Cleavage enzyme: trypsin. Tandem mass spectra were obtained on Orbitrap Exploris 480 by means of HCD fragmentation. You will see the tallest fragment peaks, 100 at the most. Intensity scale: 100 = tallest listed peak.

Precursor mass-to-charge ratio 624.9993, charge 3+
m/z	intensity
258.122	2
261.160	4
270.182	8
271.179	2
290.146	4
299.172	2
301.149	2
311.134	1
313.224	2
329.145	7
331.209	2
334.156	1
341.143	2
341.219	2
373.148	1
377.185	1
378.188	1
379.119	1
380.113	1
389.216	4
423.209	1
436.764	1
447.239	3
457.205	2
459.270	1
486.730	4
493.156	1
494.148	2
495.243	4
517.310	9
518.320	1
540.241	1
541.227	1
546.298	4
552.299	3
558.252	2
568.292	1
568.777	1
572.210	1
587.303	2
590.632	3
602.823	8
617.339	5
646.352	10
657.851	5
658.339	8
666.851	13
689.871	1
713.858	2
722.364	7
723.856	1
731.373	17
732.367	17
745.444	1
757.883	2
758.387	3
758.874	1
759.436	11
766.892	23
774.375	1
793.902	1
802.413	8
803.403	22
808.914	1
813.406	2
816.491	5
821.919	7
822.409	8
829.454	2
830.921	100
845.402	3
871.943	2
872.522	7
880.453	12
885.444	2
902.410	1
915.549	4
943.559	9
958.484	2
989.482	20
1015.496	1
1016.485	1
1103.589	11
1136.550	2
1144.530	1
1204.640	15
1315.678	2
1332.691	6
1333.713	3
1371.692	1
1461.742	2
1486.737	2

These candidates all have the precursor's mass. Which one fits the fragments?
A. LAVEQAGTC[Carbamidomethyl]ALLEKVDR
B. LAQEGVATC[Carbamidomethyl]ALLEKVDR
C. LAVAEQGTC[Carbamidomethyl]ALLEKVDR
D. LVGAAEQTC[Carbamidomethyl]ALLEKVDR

D, which is LVGAAEQTC[Carbamidomethyl]ALLEKVDR. b and y ions matched: 15 for A, 13 for B, 13 for C and 22 for D.

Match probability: 0.99
Annotation:
b3: 270.18
y2: 290.15
int(VGAA): 299.17
int(AEQ-H2O): 311.13
a4: 313.22
int(AEQ): 329.15
b4: 341.22
y3: 389.22
y7^2: 436.76
y4: 517.31
y9^2: 552.30
y16^3: 587.30
y10^2: 602.82
y5: 646.35
y11-H2O^2: 657.85
y11-NH3^2: 658.34
y11^2: 666.85
y12-H2O^2: 722.36
y12^2: 731.37
y13-H2O^2: 757.88
y13-H2O^2+i: 758.39
y6: 759.44
y13^2: 766.89
y14-NH3^2: 793.90
y14^2: 802.41
y15-H2O^2: 821.92
y15-NH3^2: 822.41
y15^2: 830.92
y16-NH3^2: 871.94
y7: 872.52
y16^2: 880.45
y8: 943.56
y9: 1103.59
y10: 1204.64
y11-NH3: 1315.68
y11: 1332.69
y12: 1461.74
Apparently also in the isolation window: LFWADASQGVR [z=2] - b2 261.16, y3 331.21, b3 447.24, y4 459.27, y5 546.30, y6 617.34, y7 732.37, y8 803.40, y9 989.48, y10 1136.55